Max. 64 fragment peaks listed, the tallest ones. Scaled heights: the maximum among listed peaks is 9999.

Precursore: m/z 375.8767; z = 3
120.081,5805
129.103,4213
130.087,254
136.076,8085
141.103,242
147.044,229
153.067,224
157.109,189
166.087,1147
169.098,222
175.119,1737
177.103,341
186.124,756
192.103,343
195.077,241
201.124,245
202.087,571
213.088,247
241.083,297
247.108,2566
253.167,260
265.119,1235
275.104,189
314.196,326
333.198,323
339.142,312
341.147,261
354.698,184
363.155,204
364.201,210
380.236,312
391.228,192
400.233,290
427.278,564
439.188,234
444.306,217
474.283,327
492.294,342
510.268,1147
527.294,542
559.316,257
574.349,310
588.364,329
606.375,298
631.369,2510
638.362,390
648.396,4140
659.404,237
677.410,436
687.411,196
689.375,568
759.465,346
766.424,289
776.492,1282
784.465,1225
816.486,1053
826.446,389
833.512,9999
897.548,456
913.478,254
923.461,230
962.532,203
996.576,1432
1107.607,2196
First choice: EYGKGFIRR
Probability: 0.99
Calculated monoisotopic mass: 1124.6091 Da; Error: -0.7 ppm; From protein: Zinc finger protein 223 (ZNF223, Q9UK11); Residues: 320-328; Organism: Homo sapiens; Precursor neutral mass: 1124.608 Da
Annotated peaks:
| m/z | ion |
|---|---|
| 175.119 | y1 |
| 444.306 | y3 |
| 648.396 | y5 |
| 776.492 | y6 |
| 833.512 | y7 |
| 996.576 | y8 |
| 157.109 | y1-H2O |
| 314.196 | y2-NH3 |
| 427.278 | y3-NH3 |
| 574.349 | y4-NH3 |
| 631.369 | y5-NH3 |
| 759.465 | y6-NH3 |
| 380.236 | y6-NH3^2 |
| 816.486 | y7-NH3 |
| 275.104 | b2-H2O |
| 265.119 | a2 |
| 186.124 | int. GK |
| 474.283 | int. GFIR |
| 120.081 | imm F |
| 136.076 | imm Y |

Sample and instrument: Species of origin: Homo sapiens. The experiment did not involve protease digestion of the sample. Data were collected on orbitrap.